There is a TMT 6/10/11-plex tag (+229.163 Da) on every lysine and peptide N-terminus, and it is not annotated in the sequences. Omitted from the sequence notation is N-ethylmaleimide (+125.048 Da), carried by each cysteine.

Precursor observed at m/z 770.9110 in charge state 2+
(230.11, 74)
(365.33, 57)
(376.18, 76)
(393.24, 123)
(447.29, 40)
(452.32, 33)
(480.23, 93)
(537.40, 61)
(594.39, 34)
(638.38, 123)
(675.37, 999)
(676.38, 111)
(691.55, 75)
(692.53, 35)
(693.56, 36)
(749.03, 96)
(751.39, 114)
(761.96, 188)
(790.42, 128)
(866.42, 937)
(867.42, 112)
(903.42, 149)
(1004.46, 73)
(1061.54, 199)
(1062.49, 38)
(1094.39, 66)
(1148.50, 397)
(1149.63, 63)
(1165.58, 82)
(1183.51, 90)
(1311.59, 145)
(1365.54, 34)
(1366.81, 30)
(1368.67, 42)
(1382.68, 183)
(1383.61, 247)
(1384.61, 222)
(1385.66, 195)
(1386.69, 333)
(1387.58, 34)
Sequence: YSGTLDCAK
Reliability: very high, 99%
Mods: only the fixed ones
Monoisotopic mass: 1539.8009 Da
Precursor mass error: +4.3 ppm
Bond coverage: 8 of 8
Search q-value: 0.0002
Protein's organism: Mus musculus
Neutral mass: 1539.807 Da
Peak annotations: 365.33 a(1); 376.18 y(1); 393.24 b(1); 447.29 y(2); 480.23 b(2); 537.40 b(3); 638.38 b(4); 675.37 y(3); 676.38 y(3) 13C; 751.39 b(5); 761.96 precursor-18^2+; 790.42 y(4); 866.42 b(6); 867.42 b(6) 13C; 903.42 y(5); 1004.46 y(6); 1061.54 y(7); 1062.49 y(7) 13C; 1094.39 b(7); 1148.50 y(8); 1149.63 y(8) 13C; 1165.58 b(8)

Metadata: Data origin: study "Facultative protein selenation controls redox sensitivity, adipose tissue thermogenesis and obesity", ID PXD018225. Organism of origin: Mus musculus. Enzyme used for proteolysis: trypsin. Data were collected with CID fragmentation on LTQ Orbitrap Velos. Fragment tolerance: 0.5 m/z.